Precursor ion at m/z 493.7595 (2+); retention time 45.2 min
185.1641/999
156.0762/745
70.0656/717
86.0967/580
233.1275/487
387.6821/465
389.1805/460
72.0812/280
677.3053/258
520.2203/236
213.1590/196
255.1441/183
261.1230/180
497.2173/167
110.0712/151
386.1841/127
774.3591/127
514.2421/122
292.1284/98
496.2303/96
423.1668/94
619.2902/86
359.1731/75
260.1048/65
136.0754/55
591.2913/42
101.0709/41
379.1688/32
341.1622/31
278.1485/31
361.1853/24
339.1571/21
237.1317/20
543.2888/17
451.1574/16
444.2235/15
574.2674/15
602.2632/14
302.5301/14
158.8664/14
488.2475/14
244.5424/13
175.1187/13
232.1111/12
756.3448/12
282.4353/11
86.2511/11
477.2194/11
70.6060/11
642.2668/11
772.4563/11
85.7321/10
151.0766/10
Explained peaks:
  156.0762 y1+
  255.1441 y2+
  386.1841 y3+
  514.2421 y4+
  677.3053 y5+
  339.1571 y5++
  774.3591 y6+
  387.6821 y6++
  213.1590 b2+
  237.1317 y2-H2O+
  496.2303 y4-H2O+
  497.2173 y4-NH3+
  379.1688 y6-NH3++
  185.1641 a2+
  232.1111 int. QM-CO
  233.1275 int. PY-CO
  260.1048 int. QM
  261.1230 int. PY
  292.1284 int. YQ
  359.1731 int. QMV
  389.1805 int. PYQ
  423.1668 int. YQM
  488.2475 int. VPYQ
  520.2203 int. PYQM
  619.2902 int. PYQMV
  70.0656 imm(P)
  72.0812 imm(V)
  86.0967 imm(L/I)
  101.0709 imm(Q)
  110.0712 imm(H)
  136.0754 imm(Y)
Proposed peptide: LVPYQMVH
Estimated confidence: 99%
Elemental formula: C46H71N11O11S
Backbone bonds with an ion: 6 of 7
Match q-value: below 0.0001
From protein: Cytochrome c oxidase subunit 5B, mitochondrial (Cox5b, P12075)
Location: 122-129
Species: Rattus norvegicus
Precursor neutral mass: 985.504 Da
Order not fixed by the main ion series: L1-V2

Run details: The sample under study is from Rattus norvegicus. The sample: material: cardiac mitochondria; treatment: ex vivo ischemia-reperfusion; medium: hyperglycemic Krebs-Henseleit buffer. Enzymatic digestion was performed using trypsin. Spectra were acquired on Q Exactive HF.